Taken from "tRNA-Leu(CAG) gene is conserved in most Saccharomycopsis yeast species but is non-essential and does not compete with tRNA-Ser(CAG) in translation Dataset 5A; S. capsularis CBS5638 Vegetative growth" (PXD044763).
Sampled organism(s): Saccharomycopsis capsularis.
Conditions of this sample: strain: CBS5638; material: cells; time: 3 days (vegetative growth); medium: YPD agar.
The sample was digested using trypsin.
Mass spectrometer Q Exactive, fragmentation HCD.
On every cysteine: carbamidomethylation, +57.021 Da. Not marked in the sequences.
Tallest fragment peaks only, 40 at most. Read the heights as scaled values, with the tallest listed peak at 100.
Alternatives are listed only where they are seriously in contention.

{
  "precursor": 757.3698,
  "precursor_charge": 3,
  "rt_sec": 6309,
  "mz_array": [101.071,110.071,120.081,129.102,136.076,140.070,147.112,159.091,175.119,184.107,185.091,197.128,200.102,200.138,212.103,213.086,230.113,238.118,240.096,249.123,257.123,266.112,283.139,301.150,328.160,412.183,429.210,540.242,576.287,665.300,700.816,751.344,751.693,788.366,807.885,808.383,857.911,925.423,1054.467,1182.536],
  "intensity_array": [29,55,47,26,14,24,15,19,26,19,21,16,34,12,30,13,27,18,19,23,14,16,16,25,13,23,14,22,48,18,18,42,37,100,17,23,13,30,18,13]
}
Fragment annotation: 101.07 is a1; 110.07 is imm. H; 120.08 is imm. F; 159.09 is imm. W; 175.12 is y1; 200.10 is internal AQ; 212.10 is b2-H2O; 213.09 is b2-NH3; 230.11 is b2; 257.12 is internal QQ; 283.14 is b3-H2O; 301.15 is b3; 328.16 is internal AQQ; 412.18 is b4-NH3; 429.21 is b4; 540.24 is b5-NH3; 576.29 is y4; 665.30 is y10²⁺; 700.82 is y11²⁺; 751.34 is y12²⁺; 751.69 is prec-NH3³⁺; 788.37 is y6; 807.89 is y13²⁺; 808.38 is y13²⁺+i; 925.42 is y7; 1054.47 is y8; 1182.54 is y9
Interpretation: QTAQQVLTAFQEHPDSWQR
How sure: very high, 99%
Modified residues: none
Elemental formula: C99H148N30O32
Calculated monoisotopic mass: 2269.0876 Da
Precursor mass error: -0.0 ppm
Share of listed intensity explained: 77%
Bond coverage: 13 of 18
Measured neutral mass: 2269.088 Da
Order taken from the database: Q1-T2, Q5-V6, P14-D15, S16-Q18